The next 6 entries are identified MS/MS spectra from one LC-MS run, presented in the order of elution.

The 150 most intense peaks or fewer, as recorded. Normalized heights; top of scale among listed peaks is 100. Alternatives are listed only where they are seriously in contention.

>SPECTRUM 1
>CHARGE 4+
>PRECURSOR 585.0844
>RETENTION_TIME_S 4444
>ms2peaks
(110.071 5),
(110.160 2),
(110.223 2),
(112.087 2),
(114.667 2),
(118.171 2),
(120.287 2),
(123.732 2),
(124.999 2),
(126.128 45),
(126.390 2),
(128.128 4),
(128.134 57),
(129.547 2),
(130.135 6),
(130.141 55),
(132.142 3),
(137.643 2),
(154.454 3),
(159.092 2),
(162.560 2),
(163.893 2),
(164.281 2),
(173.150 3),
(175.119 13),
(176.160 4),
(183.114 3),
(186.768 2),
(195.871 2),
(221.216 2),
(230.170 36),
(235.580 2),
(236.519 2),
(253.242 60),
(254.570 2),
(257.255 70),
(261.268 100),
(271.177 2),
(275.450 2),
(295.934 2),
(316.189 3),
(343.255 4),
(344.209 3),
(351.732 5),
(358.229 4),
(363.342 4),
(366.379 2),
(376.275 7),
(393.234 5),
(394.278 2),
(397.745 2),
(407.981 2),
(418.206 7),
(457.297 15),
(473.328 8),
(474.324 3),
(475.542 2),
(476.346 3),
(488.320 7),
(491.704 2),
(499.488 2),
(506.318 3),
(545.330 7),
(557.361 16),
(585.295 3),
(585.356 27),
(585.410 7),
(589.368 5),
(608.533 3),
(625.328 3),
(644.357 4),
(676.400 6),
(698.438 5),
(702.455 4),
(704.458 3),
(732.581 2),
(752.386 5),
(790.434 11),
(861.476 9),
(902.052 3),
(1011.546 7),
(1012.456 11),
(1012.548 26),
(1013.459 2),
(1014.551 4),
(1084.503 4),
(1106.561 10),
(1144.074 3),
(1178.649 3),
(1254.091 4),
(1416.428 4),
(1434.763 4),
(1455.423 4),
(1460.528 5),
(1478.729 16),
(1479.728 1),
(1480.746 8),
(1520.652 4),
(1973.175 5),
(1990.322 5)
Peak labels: Imm-R-NH3 = 112.087 | reporter = 126.128 | reporter = 128.128 | reporter = 128.134 | reporter = 130.135 | reporter = 130.141 | y1 = 175.119 | cleaved tag = 230.170 | b2^2+ = 351.732 | y4 = 488.320 | y5 = 589.368 | y6 = 676.400 | b2 = 702.455 | y7 = 790.434 | y8 = 861.476 | y10 = 1106.561
ID: [TMT6plex]-K[TMT6plex]N[Deamidated]GK[TMT6plex]DNMANSTITVR
Estimated confidence: probable, 85%
Alternative assignments: none in contention
Chemical formula: C90[13C]12H176N25[15N]3O31S
Calculated mass: 2336.3091 Da
Precursor error: -0.2 ppm
Bond coverage: 8 of 14

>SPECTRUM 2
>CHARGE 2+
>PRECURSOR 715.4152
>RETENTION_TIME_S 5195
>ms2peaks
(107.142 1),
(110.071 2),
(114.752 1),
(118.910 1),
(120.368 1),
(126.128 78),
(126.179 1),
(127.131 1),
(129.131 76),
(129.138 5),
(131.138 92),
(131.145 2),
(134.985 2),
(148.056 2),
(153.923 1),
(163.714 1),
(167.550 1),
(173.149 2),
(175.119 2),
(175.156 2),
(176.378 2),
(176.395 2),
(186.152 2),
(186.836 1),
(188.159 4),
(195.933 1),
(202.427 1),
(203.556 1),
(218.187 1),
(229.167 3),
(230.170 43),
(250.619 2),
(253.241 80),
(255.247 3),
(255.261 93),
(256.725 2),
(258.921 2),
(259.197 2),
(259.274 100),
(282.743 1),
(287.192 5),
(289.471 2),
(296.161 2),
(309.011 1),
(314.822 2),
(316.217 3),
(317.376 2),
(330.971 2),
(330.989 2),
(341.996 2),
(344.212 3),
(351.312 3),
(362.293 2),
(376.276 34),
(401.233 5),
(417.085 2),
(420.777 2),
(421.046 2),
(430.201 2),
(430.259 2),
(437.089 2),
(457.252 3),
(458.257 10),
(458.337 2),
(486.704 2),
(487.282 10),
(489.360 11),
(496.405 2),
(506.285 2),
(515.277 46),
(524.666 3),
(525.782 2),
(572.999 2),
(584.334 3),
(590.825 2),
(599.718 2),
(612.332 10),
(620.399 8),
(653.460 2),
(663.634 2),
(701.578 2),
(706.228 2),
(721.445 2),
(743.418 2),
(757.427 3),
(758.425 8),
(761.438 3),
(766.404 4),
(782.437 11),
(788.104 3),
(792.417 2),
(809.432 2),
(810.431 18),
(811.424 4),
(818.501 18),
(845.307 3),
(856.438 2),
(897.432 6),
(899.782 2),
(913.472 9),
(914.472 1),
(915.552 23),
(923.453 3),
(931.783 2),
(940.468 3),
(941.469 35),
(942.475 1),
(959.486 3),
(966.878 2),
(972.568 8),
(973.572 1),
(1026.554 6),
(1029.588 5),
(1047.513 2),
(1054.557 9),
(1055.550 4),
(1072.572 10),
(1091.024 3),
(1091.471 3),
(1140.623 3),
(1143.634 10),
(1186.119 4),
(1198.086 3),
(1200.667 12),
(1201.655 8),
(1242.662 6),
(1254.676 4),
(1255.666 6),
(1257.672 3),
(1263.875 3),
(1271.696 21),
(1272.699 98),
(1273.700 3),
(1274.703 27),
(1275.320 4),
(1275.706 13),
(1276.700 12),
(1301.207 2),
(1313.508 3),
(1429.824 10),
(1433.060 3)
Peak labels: reporter = 126.128 | reporter = 127.131 | reporter = 129.131 | reporter = 129.138 | reporter = 131.138 | reporter = 131.145 | cleaved tag = 230.170 | a1 = 259.197 | b1 = 287.192 | internal-PPT = 296.161 | a2 = 316.217 | b2 = 344.212 | y1 = 376.276 | b3 = 401.233 | a4 = 430.259 | b4 = 458.257 | a5 = 487.282 | y2 = 489.360 | b5 = 515.277 | a6 = 584.334 | b6 = 612.332 | y3 = 620.399 | y4 = 721.445 | a8 = 782.437 | b8-H2O = 792.417 | b8 = 810.431 | y5 = 818.501 | a9 = 913.472 | a9 iso1 = 914.472 | y6 = 915.552 | b9-H2O = 923.453 | b9 = 941.469 | b9 iso1 = 942.475 | y7 = 972.568 | y7 iso1 = 973.572 | a10 = 1026.554 | y8 = 1029.588 | b10 = 1054.557 | y10 = 1143.634 | precursor = 1429.824
ID: [TMT6plex]-GGGGGPPTMIK[TMT6plex]
Estimated confidence: secure, 99%
Alternative assignments: none in contention
Chemical formula: C57[13C]8H110N14[15N]2O17S
Calculated mass: 1428.8165 Da
Precursor error: -0.4 ppm
Bond coverage: 10 of 10

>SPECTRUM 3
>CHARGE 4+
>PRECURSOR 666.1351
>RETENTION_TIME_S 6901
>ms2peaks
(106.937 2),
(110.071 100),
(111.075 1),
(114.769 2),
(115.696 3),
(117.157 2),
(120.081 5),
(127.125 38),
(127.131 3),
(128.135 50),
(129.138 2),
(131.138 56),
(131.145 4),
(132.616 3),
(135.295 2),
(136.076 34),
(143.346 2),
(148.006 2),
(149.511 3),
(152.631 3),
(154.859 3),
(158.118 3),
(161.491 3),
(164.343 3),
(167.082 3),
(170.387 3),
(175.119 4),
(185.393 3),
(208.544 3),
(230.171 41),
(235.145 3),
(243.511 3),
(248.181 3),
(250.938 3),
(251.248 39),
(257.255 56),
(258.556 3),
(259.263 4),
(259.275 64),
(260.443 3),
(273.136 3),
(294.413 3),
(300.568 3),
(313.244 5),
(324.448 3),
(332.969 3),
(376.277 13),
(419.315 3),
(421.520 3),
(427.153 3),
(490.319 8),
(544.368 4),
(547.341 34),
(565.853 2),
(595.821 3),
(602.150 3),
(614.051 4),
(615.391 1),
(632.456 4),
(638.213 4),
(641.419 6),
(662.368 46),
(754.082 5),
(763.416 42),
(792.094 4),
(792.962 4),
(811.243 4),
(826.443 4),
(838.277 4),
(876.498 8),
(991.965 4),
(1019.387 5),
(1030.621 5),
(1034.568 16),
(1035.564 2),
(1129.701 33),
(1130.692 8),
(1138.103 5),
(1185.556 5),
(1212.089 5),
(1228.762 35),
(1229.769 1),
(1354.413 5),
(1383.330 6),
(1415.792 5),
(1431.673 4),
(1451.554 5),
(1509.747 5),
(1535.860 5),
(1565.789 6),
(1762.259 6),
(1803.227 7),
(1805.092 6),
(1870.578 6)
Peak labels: Imm-H = 110.071 | Imm-H iso1 = 111.075 | reporter = 127.125 | reporter = 127.131 | reporter = 128.135 | reporter = 129.138 | reporter = 131.138 | reporter = 131.145 | Imm-Y = 136.076 | cleaved tag = 230.171 | y1 = 376.277 | y2 = 490.319 | y3 = 547.341 | y4 = 662.368 | y5 = 763.416 | y6 = 876.498 | b5 = 1030.621 | y8 = 1034.568 | y8 iso1 = 1035.564 | b6 = 1129.701 | b7 = 1228.762 | b7 iso1 = 1229.769
ID: [TMT6plex]-K[TMT6plex]DQTVVVHYVGTLTN[Deamidated]GNK[TMT6plex]
Estimated confidence: secure, 99%
Alternative assignments: none in contention
Chemical formula: C110[13C]12H200N27[15N]3O35
Calculated mass: 2660.5106 Da
Precursor error: +0.3 ppm
Bond coverage: 10 of 17

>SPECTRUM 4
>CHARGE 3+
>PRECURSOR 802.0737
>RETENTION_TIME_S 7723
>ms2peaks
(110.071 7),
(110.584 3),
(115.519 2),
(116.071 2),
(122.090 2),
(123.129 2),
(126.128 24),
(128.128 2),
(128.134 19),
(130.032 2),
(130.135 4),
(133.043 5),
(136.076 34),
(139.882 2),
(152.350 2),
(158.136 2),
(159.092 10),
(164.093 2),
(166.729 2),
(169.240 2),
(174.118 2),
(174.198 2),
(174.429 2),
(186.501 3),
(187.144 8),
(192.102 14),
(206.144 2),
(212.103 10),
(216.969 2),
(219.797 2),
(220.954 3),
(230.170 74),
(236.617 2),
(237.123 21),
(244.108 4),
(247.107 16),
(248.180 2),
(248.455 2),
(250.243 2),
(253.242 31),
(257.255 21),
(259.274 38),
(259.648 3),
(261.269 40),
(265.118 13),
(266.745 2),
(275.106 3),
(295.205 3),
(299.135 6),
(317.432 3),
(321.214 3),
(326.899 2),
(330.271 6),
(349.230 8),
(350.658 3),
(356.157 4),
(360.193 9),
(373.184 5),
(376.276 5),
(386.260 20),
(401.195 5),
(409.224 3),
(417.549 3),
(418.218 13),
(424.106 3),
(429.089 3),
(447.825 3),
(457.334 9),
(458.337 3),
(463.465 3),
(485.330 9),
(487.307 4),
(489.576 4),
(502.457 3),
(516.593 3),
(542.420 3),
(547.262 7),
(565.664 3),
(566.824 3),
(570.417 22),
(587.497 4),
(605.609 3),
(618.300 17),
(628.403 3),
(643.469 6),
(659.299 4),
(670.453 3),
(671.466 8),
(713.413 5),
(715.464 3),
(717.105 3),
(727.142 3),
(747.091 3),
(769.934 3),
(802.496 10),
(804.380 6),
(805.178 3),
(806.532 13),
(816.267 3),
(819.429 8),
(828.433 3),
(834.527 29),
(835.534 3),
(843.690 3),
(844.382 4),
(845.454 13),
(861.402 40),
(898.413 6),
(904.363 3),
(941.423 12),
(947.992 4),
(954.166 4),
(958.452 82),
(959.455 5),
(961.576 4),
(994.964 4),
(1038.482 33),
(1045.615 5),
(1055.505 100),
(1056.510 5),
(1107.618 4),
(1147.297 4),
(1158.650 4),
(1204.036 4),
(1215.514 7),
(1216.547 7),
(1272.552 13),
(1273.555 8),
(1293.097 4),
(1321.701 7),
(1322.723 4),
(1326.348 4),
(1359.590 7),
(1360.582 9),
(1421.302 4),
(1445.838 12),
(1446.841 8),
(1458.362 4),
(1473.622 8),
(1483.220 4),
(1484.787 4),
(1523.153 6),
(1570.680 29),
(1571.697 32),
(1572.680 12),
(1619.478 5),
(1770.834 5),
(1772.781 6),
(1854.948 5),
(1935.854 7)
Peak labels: reporter = 126.128 | reporter = 128.128 | reporter = 128.134 | reporter = 130.135 | Imm-C(cam) = 133.043 | Imm-Y = 136.076 | Imm-W = 159.092 | internal-PN = 212.103 | cleaved tag = 230.170 | a2 = 237.123 | internal-GW = 244.108 | b2-H2O = 247.107 | b2 = 265.118 | internal-PNS = 299.135 | internal-PNSG = 356.157 | b3-H2O = 360.193 | y3-NH3 = 401.195 | y3 = 418.218 | internal-VK[TMT6plex] = 457.334 | internal-VK[TMT6plex] iso1 = 458.337 | y4 = 547.262 | b8^2+ = 566.824 | internal-LVK[TMT6plex] = 570.417 | y5 = 618.300 | internal-TLVK[TMT6plex] = 671.466 | y6 = 804.380 | a5 = 806.532 | b5 = 834.527 | b5 iso1 = 835.534 | y7-NH3 = 844.382 | y7 = 861.402 | y8-NH3 = 941.423 | y8 = 958.452 | y8 iso1 = 959.455 | y9-NH3 = 1038.482 | b7 = 1045.615 | y9 = 1055.505 | y9 iso1 = 1056.510 | y11 = 1272.552 | y11 iso1 = 1273.555 | y12 = 1359.590 | y12 iso1 = 1360.582 | y13 = 1473.622 | y14 = 1570.680 | y14 iso1 = 1571.697
ID: YTLVK[TMT6plex]PNSGC[Carbamidomethyl]PPGWAEGWR
Estimated confidence: secure, 99%
Alternative assignments: none in contention
Chemical formula: C107[13C]4H163N28[15N]O29S
Calculated mass: 2403.1997 Da
Precursor error: -0.2 ppm
Bond coverage: 12 of 18

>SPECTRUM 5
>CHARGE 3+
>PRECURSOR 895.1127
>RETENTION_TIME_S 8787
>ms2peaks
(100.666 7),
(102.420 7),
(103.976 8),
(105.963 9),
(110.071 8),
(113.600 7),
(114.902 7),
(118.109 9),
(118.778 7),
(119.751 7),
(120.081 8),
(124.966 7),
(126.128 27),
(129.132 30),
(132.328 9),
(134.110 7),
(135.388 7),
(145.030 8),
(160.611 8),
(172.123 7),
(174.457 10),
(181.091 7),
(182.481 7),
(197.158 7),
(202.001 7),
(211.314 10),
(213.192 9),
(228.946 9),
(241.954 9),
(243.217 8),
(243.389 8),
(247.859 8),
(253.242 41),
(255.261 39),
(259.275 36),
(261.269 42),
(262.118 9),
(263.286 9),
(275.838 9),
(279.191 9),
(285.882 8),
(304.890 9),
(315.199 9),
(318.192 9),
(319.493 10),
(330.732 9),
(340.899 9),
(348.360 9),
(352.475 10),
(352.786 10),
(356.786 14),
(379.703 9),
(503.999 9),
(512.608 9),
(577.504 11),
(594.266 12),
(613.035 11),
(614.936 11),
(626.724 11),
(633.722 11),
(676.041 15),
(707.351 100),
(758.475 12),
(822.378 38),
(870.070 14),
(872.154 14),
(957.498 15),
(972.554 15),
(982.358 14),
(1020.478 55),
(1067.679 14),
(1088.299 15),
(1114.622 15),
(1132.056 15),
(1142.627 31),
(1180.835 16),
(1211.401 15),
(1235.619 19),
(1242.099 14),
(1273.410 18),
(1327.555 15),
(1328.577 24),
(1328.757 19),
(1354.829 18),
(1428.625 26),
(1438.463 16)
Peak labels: Imm-F = 120.081 | reporter = 126.128 | reporter = 129.132 | y5 = 594.266 | y6 = 707.351 | y7 = 822.378 | y9 = 1020.478 | b6 = 1142.627 | y12 = 1428.625
ID: [TMT6plex]-K[TMT6plex]DGYGYLTFC[Carbamidomethyl]PTN[Deamidated]LGTTC[Carbamidomethyl]R
Estimated confidence: probable, 90%
Alternative assignments: none in contention
Chemical formula: C112[13C]8H185N27[15N]2O36S2
Calculated mass: 2682.3188 Da
Precursor error: -0.9 ppm
Bond coverage: 6 of 18

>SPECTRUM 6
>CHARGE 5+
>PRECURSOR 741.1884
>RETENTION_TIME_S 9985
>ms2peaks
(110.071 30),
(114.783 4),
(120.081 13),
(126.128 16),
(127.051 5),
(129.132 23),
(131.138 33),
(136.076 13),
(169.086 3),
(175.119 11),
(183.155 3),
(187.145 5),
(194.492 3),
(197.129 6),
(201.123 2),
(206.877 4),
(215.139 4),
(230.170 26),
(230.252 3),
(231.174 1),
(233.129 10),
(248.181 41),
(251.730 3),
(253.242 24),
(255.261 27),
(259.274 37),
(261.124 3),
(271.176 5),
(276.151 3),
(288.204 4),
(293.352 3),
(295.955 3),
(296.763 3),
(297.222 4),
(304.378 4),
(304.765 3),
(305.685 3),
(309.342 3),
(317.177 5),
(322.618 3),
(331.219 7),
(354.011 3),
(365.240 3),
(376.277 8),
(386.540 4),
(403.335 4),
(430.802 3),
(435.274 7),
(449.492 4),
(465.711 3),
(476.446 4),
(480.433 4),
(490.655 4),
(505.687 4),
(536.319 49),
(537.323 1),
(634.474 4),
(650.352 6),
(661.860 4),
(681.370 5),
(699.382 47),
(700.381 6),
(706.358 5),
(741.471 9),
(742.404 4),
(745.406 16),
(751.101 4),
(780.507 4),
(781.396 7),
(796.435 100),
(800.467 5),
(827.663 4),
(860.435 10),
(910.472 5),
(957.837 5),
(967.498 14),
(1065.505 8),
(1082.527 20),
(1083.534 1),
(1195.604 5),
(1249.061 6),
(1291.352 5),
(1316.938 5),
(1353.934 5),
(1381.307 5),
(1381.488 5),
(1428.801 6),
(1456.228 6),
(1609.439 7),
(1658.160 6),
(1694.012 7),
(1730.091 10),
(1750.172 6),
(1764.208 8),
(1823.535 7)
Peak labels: Imm-H = 110.071 | Imm-F = 120.081 | reporter = 126.128 | reporter = 129.132 | reporter = 131.138 | Imm-Y = 136.076 | y1 = 175.119 | internal-IT-CO = 187.145 | internal-IT-H2O = 197.129 | internal-IT = 215.139 | cleaved tag = 230.170 | cleaved tag iso1 = 231.174 | internal-PY-CO = 233.129 | internal-PY = 261.124 | y2-NH3 = 271.176 | y2 = 288.204 | y3 = 435.274 | y4 = 536.319 | y4 iso1 = 537.323 | y5-H2O = 681.370 | y5 = 699.382 | y5 iso1 = 700.381 | y6 = 796.435 | y7 = 910.472 | y8 = 967.498 | y9-NH3 = 1065.505 | y9 = 1082.527 | y9 iso1 = 1083.534 | y10 = 1195.604
ID: [TMT6plex]-ARTWLDDK[TMT6plex]EGSDYTHGITLDGNPYTFLR selected as M+2
Estimated confidence: probable, 90%
Alternative assignments: none in contention
Chemical formula: C160[13C]8H253N41[15N]2O51
Calculated mass: 3698.8735 Da
Bond coverage: 10 of 27

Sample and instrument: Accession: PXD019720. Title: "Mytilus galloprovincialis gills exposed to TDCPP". Sample from Mytilus galloprovincialis. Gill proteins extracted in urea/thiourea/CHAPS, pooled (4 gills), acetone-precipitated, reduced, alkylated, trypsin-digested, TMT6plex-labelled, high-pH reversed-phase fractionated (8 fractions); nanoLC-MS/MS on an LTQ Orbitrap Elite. Recorded for this sample: run type: fraction series; material: gills; mixed conditions: control, solvent control (acetone) and TDCPP 10 µg/L at 7 and 28 days; extract: high pH reversed-phase peptide fraction; fraction: fraction 6. Proteins were subjected to digestion with trypsin. The data come from LTQ Orbitrap Elite.